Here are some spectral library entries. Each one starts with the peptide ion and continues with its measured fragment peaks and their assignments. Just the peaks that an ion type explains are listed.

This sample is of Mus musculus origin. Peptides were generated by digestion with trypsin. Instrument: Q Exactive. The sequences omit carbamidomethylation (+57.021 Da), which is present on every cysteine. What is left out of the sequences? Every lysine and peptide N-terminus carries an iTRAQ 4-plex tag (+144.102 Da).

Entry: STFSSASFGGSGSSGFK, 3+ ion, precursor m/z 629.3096
(120.08,100) = immonium F | (145.06,10) = int GS | (145.11,47) = intact tag | (184.07,7) = int GGS-H2O | (202.08,5) = int GGS | (205.10,8) = int FG |
(207.11,13) = int FS-CO | (232.14,16) = b1 | (235.11,7) = int FS | (262.12,5) = int FGG | (291.21,86) = y1 | (333.19,10) = b2 |
(438.28,36) = y2 | (452.26,10) = a3 | (480.26,21) = b3 | (495.30,55) = y3 | (549.28,21) = b4-H2O | (564.33,5) = y4-H2O |
(567.29,22) = b4 | (582.34,52) = y4 | (626.33,5) = a5 | (636.31,35) = b5-H2O | (654.32,23) = b5 | (669.37,25) = y5 |
(707.35,35) = b6-H2O | (725.36,26) = b6 | (726.39,37) = y6 | (784.40,7) = a7 | (794.38,69) = b7-H2O | (812.39,34) = b7 |
(813.42,15) = y7 | (852.43,6) = y8-H2O | (870.44,14) = y8 | (909.46,14) = y9-H2O | (927.47,30) = y9 | (941.45,8) = b8-H2O |
(1016.48,7) = b9
Conf.: confident

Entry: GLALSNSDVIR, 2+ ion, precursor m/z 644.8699
(145.11,15) = intact tag | (158.09,6) = y1-NH3 | (174.13,19) = a1 | (175.12,51) = y1 | (185.16,4) = int VI-CO | (202.08,4) = int SN |
(202.13,46) = b1 | (213.16,3) = int VI | (271.18,11) = y2-NH3 | (287.22,34) = a2 | (288.20,8) = y2 | (302.13,3) = int SDV |
(315.21,55) = b2 | (358.26,21) = a3 | (370.24,3) = y3-NH3 | (386.25,100) = b3 | (387.27,56) = y3 | (404.14,7) = int SNSD |
(471.34,10) = a4 | (499.34,25) = b4 | (502.30,5) = y4 | (568.36,7) = b5-H2O | (586.37,8) = b5 | (589.33,12) = y5 |
(635.87,6) = prec-H2O(2+) | (636.36,7) = prec-NH3(2+) | (686.35,6) = y6-NH3 | (700.41,5) = b6 | (703.37,14) = y6 | (772.40,4) = y7-H2O |
(773.38,3) = y7-NH3 | (787.45,4) = b7 | (790.41,72) = y7 | (885.47,5) = y8-H2O | (886.46,3) = y8-NH3 | (902.46,31) = b8 |
(903.49,62) = y8 | (956.52,3) = y9-H2O | (974.53,57) = y9 | (1001.54,9) = b9 | (1087.61,27) = y10
Conf.: confident

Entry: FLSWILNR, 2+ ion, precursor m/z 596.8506
(120.08,92) = immonium F | (145.11,68) = intact tag | (158.09,22) = y1-NH3 | (159.09,39) = immonium W | (175.12,92) = y1 | (264.18,15) = a1 |
(272.14,21) = y2-NH3 | (289.16,10) = y2 | (292.18,43) = b1 | (369.19,10) = int LSW-H2O | (385.22,12) = y3-NH3 | (387.20,18) = int LSW |
(402.24,19) = y3 | (405.26,20) = b2 | (474.29,26) = b3-H2O | (492.29,20) = b3 | (500.29,9) = int LSWI | (515.33,46) = y4 |
(660.36,22) = b4-H2O | (678.38,14) = b4 | (701.41,28) = y5 | (788.44,79) = y6 | (901.53,100) = y7
Conf.: confident

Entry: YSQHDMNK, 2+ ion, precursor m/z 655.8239
(110.07,28) = immonium H | (145.11,77) = intact tag | (253.09,21) = int HD | (280.18,16) = a1 | (291.21,59) = y1 | (308.17,30) = b1 |
(335.15,3) = int SQH-H2O | (353.16,6) = int SQH | (367.21,3) = a2 | (377.19,6) = b2-H2O | (381.15,5) = int QHD | (384.13,4) = int HDM |
(388.18,7) = b5(2+) | (388.23,18) = y2-NH3 | (394.69,7) = y5(2+) | (395.20,15) = b2 | (405.26,58) = y2 | (468.18,14) = int SQHD |
(495.27,22) = a3 | (498.18,10) = int HDMN | (505.25,15) = b3-H2O | (518.29,5) = y3-H2O | (519.27,8) = y3-NH3 | (523.26,43) = b3 |
(536.30,100) = y3 | (632.33,16) = a4 | (633.32,7) = y4-H2O | (634.30,8) = y4-NH3 | (642.31,3) = b4-H2O | (646.82,9) = prec-H2O(2+) |
(651.33,66) = y4 | (660.32,14) = b4 | (758.33,4) = b5-NH3 | (770.37,5) = y5-H2O | (775.35,44) = b5 | (788.38,52) = y5 |
(898.43,6) = y6-H2O | (899.42,14) = y6-NH3 | (906.39,5) = b6 | (916.45,5) = y6 | (985.46,4) = y7-H2O | (986.45,8) = y7-NH3 |
(1003.48,31) = y7 | (1020.43,5) = b7
Conf.: confident

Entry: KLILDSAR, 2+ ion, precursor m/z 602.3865
(112.09,5) = immonium R-NH3 | (145.11,36) = intact tag | (158.09,14) = y1-NH3 | (175.12,73) = y1 | (229.13,4) = y2-NH3 | (246.16,10) = y2 |
(315.18,3) = y3-H2O | (316.16,4) = y3-NH3 | (333.19,100) = y3 | (378.78,4) = b4(2+) | (417.31,11) = b1 | (431.19,7) = y4-NH3 |
(436.30,19) = b5(2+) | (448.21,10) = y4 | (470.81,7) = b6-H2O(2+) | (479.81,9) = b6(2+) | (502.40,6) = a2 | (515.33,4) = b7(2+) |
(530.39,18) = b2 | (561.30,12) = y5 | (593.38,5) = prec-H2O(2+) | (615.48,8) = a3 | (643.48,21) = b3 | (674.38,21) = y6 |
(756.56,10) = b4 | (787.47,40) = y7 | (871.59,44) = b5 | (940.61,5) = b6-H2O | (958.62,6) = b6 | (1029.66,5) = b7
Conf.: confident